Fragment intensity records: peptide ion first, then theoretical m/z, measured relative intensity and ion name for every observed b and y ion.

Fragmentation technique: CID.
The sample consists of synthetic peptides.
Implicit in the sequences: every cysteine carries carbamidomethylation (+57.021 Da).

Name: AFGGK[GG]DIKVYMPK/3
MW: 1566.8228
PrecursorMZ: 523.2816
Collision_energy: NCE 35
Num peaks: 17
219.113 8 b2
244.166 2 y2
375.206 1 y3
439.762 35 y7^2+
466.253 3 b8^2+
497.276 14 y8^2+
515.788 2 b9^2+
538.269 2 y4
575.294 1 b5
618.344 3 y9^2+
637.338 4 y5
646.855 8 y10^2+
662.840 2 b11^2+
675.366 100 y11^2+
690.321 14 b6
748.900 5 y12^2+
803.405 1 b7

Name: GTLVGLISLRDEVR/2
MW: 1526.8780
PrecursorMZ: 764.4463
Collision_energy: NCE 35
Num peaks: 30
272.160 3 b3
274.187 52 y2
371.229 2 b4
403.230 27 y3
428.250 1 b5
494.283 1 y8^2+
518.257 17 y4
541.334 7 b6
550.825 3 y9^2+
563.335 5 b11^2+
579.336 5 y10^2+
627.856 2 b12^2+
628.870 12 y11^2+
654.419 3 b7
674.358 7 y5
677.390 6 b13^2+
685.412 11 y12^2+
735.936 7 y13^2+
741.451 19 b8
787.442 2 y6
854.535 2 b9
874.474 6 y7
987.558 4 y8
1010.636 9 b10
1100.642 2 y9
1125.663 66 b11
1157.664 4 y10
1254.705 100 b12
1256.732 5 y11
1353.774 23 b13

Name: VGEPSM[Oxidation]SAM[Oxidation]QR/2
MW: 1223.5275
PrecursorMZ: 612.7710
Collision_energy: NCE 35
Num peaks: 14
286.140 2 b3
303.178 1 y2
450.213 5 y3
470.225 100 b5
521.250 4 y4
534.726 7 y9^2+
563.237 21 y10^2+
608.282 4 y5
755.317 3 y6
775.329 3 b8
842.349 2 y7
922.365 1 b9
939.402 10 y8
1050.423 3 b10

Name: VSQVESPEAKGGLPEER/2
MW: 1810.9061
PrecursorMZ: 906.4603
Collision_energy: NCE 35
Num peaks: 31
304.162 10 y2
315.166 4 b3
414.235 4 b4
478.762 2 y9^2+
530.257 42 y4
543.277 5 b5
591.809 4 y11^2+
630.309 4 b6
635.325 16 y12^2+
643.341 6 y5
699.847 7 y13^2+
700.362 13 y6
727.362 1 b7
749.381 13 y14^2+
757.384 71 y7
813.410 12 y15^2+
856.926 23 y16^2+
885.479 23 y8
927.442 9 b9
956.516 30 y9
1055.537 4 b10
1085.559 6 y10
1112.558 6 b11
1169.580 4 b12
1182.611 100 y11
1269.643 77 y12
1282.664 30 b13
1398.686 38 y13
1497.754 10 y14
1508.759 14 b15
1637.802 7 b16

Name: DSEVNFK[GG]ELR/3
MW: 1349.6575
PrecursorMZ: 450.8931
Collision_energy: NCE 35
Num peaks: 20
175.119 20 y1
203.066 18 b2
288.203 16 y2
330.195 25 y4^2+
332.109 9 b3
403.730 37 y5^2+
417.246 52 y3
431.177 9 b4
460.751 36 y6^2+
467.717 6 b7^2+
510.285 90 y7^2+
532.238 2 b8^2+
545.220 4 b5
574.807 100 y8^2+
588.780 1 b9^2+
618.323 12 y9^2+
659.383 7 y4
692.289 4 b6
806.452 2 y5
920.495 1 y6

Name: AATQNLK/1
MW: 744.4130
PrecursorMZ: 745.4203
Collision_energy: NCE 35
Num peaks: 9
244.129 3 b3
260.197 5 y2
372.188 5 b4
374.240 50 y3
486.231 37 b5
502.298 21 y4
599.315 100 b6
603.346 89 y5
674.383 9 y6

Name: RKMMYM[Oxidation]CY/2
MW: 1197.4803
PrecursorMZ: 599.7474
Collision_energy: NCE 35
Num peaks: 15
182.081 4 y1
285.203 12 b2
342.112 70 y2
416.244 22 b3
429.195 6 b6^2+
489.147 39 y3
509.210 100 b7^2+
521.697 3 y7^2+
547.284 61 b4
652.211 19 y4
710.348 62 b5
783.251 10 y5
857.383 93 b6
914.292 9 y6
1017.414 7 b7

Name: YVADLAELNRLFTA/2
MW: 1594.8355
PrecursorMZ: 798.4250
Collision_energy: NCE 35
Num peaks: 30
263.139 3 b2
334.176 4 b3
338.171 16 y3
417.745 4 y7^2+
449.203 10 b4
451.255 8 y4
517.785 4 y9^2+
562.287 8 b5
573.301 39 b10^2+
607.356 21 y5
629.843 56 b11^2+
631.841 17 y11^2+
633.324 16 b6
667.359 20 y12^2+
703.377 100 b12^2+
716.893 7 y13^2+
721.399 28 y6
753.901 80 b13^2+
762.367 24 b7
834.483 21 y7
875.451 24 b8
963.526 30 y8
989.494 18 b9
1034.563 20 y9
1145.595 43 b10
1147.647 7 y10
1258.679 97 b11
1262.674 9 y11
1333.711 8 y12
1405.747 58 b12

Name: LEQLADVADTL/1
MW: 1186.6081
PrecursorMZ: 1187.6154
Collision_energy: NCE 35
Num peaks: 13
371.193 2 b3
484.277 3 b4
555.314 7 b5
633.309 3 y6
670.341 10 b6
704.346 3 y7
769.409 64 b7
817.430 3 y8
840.446 48 b8
945.489 8 y9
955.473 36 b9
1056.521 100 b10
1074.531 1 y10

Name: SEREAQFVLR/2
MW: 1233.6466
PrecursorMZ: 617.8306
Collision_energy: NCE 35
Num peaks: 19
175.119 3 y1
217.082 3 b2
288.203 6 y2
373.183 8 b3
387.271 6 y3
424.698 3 b7^2+
474.233 5 b8^2+
502.226 9 b4
509.793 100 y8^2+
534.340 16 y4
573.263 5 b5
574.315 5 y9^2+
662.398 13 y5
701.321 12 b6
733.436 34 y6
848.390 16 b7
862.478 35 y7
947.458 30 b8
1060.542 33 b9

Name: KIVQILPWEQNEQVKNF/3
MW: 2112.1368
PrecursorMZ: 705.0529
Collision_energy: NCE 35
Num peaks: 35
280.129 8 y2
341.255 2 b3
348.244 2 b6^2+
408.224 24 y3
469.313 2 b4
489.810 1 b8^2+
503.751 3 y8^2+
507.293 9 y4
554.332 7 b9^2+
568.273 4 y9^2+
582.397 16 b5
618.361 12 b10^2+
635.351 9 y5
661.312 10 y10^2+
675.382 25 b11^2+
695.481 23 b6
709.839 2 y11^2+
739.904 7 b12^2+
764.394 7 y6
766.381 16 y12^2+
792.534 3 b7
803.933 14 b13^2+
822.923 3 y13^2+
853.467 93 b14^2+
878.437 8 y7
886.952 4 y14^2+
917.515 54 b15^2+
936.486 3 y15^2+
974.536 100 b16^2+
978.614 6 b8
993.028 2 y16^2+
1006.495 4 y8
1107.656 5 b9
1135.538 2 y9
1235.715 2 b10

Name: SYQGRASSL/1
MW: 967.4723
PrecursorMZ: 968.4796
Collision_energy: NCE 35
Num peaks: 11
377.203 9 y4
379.161 17 b3
436.183 12 b4
533.304 7 y5
590.326 22 y6
592.284 100 b5
663.321 18 b6
718.384 11 y7
750.353 17 b7
837.385 59 b8
881.448 9 y8

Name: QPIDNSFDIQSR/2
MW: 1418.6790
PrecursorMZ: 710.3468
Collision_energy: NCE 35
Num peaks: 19
262.151 35 y2
339.203 3 b3
390.210 100 y3
454.230 1 b4
483.736 1 y8^2+
503.294 61 y4
541.249 7 y9^2+
568.273 1 b5
597.791 19 y10^2+
618.321 86 y5
646.318 10 y11^2+
765.389 67 y6
852.421 75 y7
917.400 10 b8
966.464 28 y8
1030.484 4 b9
1081.491 35 y9
1194.575 8 y10
1245.575 3 b11